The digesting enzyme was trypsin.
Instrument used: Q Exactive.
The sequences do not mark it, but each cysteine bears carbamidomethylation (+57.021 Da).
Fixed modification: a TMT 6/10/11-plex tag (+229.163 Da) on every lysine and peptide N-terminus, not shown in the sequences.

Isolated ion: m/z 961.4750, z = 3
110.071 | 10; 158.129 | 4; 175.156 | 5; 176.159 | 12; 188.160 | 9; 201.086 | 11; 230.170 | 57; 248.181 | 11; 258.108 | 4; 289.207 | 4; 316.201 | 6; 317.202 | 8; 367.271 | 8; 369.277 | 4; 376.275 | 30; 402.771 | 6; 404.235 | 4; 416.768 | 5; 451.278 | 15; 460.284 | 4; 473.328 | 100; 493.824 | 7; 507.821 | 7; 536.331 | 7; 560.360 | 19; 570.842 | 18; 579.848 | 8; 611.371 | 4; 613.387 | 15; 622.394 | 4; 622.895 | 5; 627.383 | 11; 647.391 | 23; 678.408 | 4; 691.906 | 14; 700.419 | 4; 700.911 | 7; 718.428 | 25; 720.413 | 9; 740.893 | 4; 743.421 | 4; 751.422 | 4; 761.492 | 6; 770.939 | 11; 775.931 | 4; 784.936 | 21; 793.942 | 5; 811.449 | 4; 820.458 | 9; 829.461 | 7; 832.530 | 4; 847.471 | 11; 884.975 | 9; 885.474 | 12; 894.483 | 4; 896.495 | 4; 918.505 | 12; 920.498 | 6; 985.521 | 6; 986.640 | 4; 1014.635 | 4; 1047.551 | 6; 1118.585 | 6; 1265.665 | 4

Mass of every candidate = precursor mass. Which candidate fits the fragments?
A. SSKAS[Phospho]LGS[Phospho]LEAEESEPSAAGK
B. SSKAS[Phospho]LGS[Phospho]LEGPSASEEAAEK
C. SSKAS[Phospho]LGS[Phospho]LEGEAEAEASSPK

Candidate C.

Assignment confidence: 99%
What each peak is: 201.086 is int. EA, 230.170 is tag ion, 258.108 is int. GEA, 289.207 is a1, 317.202 is b1, 376.275 is y1, 404.235 is b2, 416.768 is b4(2+), 451.278 is b5-H3PO4(2+), 473.328 is y2, 507.821 is b6-H3PO4(2+), 536.331 is b7-H3PO4(2+), 560.360 is y3, 647.391 is y4, 700.419 is y5-H2O, 718.428 is y5, 740.893 is b10-H3PO4(2+), 761.492 is b3, 829.461 is y6-H2O, 832.530 is b4, 847.471 is y6, 918.505 is y7, 1014.635 is b6-H3PO4, 1047.551 is y8, 1118.585 is y9